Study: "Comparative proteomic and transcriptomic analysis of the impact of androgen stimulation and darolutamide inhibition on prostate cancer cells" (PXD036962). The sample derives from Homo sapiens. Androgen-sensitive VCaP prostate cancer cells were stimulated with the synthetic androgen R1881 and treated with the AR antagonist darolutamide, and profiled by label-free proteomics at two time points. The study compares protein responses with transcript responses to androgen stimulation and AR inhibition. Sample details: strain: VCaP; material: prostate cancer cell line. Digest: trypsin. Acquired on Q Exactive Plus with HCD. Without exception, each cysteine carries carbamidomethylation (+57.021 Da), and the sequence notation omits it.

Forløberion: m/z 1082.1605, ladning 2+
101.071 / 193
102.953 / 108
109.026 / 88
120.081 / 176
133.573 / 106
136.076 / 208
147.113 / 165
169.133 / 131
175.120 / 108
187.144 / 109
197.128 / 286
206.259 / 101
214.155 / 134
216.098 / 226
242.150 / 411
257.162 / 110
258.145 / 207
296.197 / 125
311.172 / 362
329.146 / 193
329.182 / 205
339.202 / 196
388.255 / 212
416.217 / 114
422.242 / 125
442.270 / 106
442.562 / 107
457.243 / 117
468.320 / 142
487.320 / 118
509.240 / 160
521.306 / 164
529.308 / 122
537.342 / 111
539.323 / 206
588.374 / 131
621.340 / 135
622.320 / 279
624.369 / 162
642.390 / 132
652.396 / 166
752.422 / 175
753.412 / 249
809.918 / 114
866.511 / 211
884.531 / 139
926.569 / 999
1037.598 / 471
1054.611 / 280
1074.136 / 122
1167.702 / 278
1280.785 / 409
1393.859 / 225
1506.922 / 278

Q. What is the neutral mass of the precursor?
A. Taking the proton mass 1.00728 off the m/z and then multiplying by 2 gives 2162.306 Da.

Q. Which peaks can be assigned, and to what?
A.
147.113 → y1
388.255 → y3
487.320 → y4
588.374 → y5
926.569 → y8
1054.611 → y9
1167.702 → y10
1280.785 → y11
1393.859 → y12
242.150 → b2
329.182 → b3
457.243 → b4
257.162 → y2-H2O
258.145 → y2-NH3
1037.598 → y9-NH3
311.172 → b3-H2O
752.422 → b7-H2O
753.412 → b7-NH3
866.511 → b8-NH3
101.071 → a1
214.155 → a2
216.098 → int. SQ
339.202 → int. LQP
416.217 → int. ISQS
468.320 → int. LLLQ

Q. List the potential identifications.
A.
- QISQSILLLLQPLQTVIQK (almost certain, 99%)

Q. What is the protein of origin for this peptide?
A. Glomulin (GLMN, Q92990), residues 117 to 135.

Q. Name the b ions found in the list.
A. b2, b3 and b4.

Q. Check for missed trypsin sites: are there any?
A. It has none.